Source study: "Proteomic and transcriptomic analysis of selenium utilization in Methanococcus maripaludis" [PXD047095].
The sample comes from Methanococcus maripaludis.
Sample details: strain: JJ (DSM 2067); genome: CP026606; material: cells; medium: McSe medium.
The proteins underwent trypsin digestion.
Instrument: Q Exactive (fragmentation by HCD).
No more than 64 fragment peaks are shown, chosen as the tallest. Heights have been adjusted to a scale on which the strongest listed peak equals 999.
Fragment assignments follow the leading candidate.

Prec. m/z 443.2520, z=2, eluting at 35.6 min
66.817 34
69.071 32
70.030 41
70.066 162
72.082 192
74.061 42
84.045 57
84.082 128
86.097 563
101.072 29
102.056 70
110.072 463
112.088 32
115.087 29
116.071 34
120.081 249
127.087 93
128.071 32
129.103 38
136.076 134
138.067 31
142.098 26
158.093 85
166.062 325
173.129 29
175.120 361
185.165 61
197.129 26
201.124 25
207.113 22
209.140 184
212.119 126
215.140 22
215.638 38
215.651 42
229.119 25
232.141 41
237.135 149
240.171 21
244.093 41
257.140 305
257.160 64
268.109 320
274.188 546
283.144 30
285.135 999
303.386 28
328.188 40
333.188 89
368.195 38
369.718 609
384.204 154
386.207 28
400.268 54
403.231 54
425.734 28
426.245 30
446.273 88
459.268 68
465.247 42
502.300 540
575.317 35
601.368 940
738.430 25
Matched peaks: 175.120 (y1) | 274.188 (y2) | 403.231 (y3) | 502.300 (y4) | 601.368 (y5) | 738.430 (y6) | 369.718 (y6^2+) | 285.135 (b2) | 384.204 (b3) | 158.093 (y1-NH3) | 257.160 (y2-NH3) | 386.207 (y3-NH3) | 257.140 (a2) | 201.124 (int. VE-CO) | 209.140 (int. HV-CO) | 229.119 (int. VE) | 237.135 (int. HV) | 328.188 (int. VVE) | 465.247 (int. HVVE) | 72.082 (imm. V) | 84.045 (imm. E-H2O) | 102.056 (imm. E) | 110.072 (imm. H) | 112.088 (imm. R-NH3) | 120.081 (imm. F)
Peptide call: FHVVEVR, 99%
Mods: none
Formula: C41H64N12O10
Calculated mass: 884.4868 Da
Error: +2.9 ppm
Intensity explained: 67%
Cleavages seen: 6 of 6
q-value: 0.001
Observed mass: 884.489 Da